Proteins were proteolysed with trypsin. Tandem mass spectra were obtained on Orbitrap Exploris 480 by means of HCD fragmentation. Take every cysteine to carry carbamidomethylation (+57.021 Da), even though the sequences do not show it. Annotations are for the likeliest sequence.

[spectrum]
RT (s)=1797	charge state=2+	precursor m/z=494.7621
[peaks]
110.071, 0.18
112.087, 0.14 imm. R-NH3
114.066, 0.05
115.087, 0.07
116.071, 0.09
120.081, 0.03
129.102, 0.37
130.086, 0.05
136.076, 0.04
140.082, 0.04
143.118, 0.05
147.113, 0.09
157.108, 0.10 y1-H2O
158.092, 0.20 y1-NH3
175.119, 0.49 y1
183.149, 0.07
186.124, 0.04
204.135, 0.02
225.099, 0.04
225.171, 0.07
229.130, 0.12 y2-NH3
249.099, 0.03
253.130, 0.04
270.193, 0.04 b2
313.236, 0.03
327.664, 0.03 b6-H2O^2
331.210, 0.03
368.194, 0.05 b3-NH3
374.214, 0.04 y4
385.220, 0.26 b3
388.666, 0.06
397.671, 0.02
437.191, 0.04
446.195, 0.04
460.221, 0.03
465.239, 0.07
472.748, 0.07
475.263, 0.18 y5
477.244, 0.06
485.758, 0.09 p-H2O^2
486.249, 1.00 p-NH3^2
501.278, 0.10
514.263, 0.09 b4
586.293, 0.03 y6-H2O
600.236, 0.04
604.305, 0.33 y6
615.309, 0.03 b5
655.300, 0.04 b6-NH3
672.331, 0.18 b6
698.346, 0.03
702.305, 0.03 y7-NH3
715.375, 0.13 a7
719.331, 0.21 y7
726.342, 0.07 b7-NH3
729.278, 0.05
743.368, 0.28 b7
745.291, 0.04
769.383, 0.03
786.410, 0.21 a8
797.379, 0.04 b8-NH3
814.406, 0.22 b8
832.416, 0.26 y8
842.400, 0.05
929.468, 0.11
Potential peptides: {"RLDETGAAR": "99%"}
Modifications: none; Calculated mass: 987.5098 Da; Precursor error: -0.1 ppm; Intensity explained: 68%; Cleavages seen: 8 of 8; Specificity: one end was not made by the enzyme; Residues whose order the peaks leave open: none